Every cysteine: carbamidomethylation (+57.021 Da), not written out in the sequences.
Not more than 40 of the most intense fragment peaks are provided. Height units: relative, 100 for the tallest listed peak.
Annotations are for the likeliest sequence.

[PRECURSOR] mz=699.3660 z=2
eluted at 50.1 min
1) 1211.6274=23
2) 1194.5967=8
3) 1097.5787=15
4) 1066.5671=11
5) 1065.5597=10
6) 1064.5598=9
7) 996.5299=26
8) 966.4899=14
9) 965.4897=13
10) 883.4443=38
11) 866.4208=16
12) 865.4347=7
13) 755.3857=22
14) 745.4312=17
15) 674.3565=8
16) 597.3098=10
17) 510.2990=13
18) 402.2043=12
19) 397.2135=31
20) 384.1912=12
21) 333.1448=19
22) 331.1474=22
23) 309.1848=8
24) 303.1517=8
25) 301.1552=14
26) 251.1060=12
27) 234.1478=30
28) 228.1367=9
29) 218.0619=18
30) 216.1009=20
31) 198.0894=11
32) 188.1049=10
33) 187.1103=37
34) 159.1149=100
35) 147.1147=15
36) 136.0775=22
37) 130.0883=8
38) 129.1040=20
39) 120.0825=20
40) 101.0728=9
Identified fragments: 147.1147 y1+, 234.1478 y2+, 397.2135 y3+, 510.2990 y4+, 755.3857 y6+, 883.4443 y7+, 996.5299 y8+, 1097.5787 y9+, 1211.6274 y10+, 187.1103 b2+, 301.1552 b3+, 402.2043 b4+, 129.1040 y1-H2O+, 130.0883 y1-NH3+, 865.4347 y7-H2O+, 866.4208 y7-NH3+, 1194.5967 y10-NH3+, 597.3098 y10-H2O++, 384.1912 b4-H2O+, 159.1149 a2+, 188.1049 internal NT-CO, 198.0894 internal NT-H2O, 216.1009 internal NT, 251.1060 internal YS, 101.0728 imm Q, 136.0775 imm Y
Peptide call: SVNTLQNMLYSK 99%
Formula: C60H100N16O20S | Bonds covered: 9 of 11 | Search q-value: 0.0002 | From protein: YdcF family protein (RAK27_09555, A0AAW9JWC0)

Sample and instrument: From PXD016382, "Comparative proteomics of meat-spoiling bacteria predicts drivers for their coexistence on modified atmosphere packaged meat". Experimental condition: material: bacterial cells; medium: meat simulation medium; time: exponential growth phase. Proteins were subjected to digestion with trypsin. The instrument was Q Exactive HF-X, and the fragmentation method was HCD.